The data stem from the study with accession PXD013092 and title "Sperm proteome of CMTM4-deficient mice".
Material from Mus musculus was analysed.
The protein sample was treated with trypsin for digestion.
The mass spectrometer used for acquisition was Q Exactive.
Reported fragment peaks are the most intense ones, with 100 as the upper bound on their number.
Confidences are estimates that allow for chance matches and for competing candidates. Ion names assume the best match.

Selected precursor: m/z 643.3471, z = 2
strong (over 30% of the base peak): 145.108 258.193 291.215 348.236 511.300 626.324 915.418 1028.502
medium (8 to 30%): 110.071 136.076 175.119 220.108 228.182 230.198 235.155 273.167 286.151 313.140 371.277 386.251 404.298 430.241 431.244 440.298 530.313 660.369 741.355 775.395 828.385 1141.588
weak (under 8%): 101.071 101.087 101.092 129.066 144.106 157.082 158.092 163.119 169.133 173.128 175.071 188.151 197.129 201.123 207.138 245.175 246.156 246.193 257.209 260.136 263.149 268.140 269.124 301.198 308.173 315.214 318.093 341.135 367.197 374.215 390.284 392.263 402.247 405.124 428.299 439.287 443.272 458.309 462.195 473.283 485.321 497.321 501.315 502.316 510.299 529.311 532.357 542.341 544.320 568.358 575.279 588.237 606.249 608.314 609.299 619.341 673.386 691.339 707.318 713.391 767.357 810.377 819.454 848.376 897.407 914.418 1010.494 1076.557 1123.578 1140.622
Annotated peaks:
mz,ion
136.076,immonium Y
145.108,intact tag
173.128,int LS-CO
175.071,int SS
201.123,int LS
230.198,a1
258.193,b1
291.215,y1
318.093,int SDD
348.236,y2
371.277,b2
405.124,int SSDD
440.298,b3-H2O
458.309,b3
511.300,y3
608.314,y4-H2O
609.299,y4-NH3
626.324,y4
660.369,b5
741.355,y5
775.395,b6
810.377,y6-H2O
828.385,y6
897.407,y7-H2O
915.418,y7
1010.494,y8-H2O
1028.502,y8
Candidate: (+144.10)-ILSSDDYGK(+144.10) 0.99
PTMs: an iTRAQ 4-plex tag on the N-terminus and an iTRAQ 4-plex tag on K9
Chemical formula: C51[13C]6H92N12[15N]2O19
Monoisotopic mass: 1284.6805 Da
Mass error: -0.7 ppm
Matched intensity: 59%
Bond coverage: 8 of 8
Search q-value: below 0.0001
From protein: Spectrin beta chain, non-erythrocytic 1 (Sptbn1, Q62261)
Residues: 660-668
Neutral mass: 1284.680 Da
Residues whose order the peaks leave open: none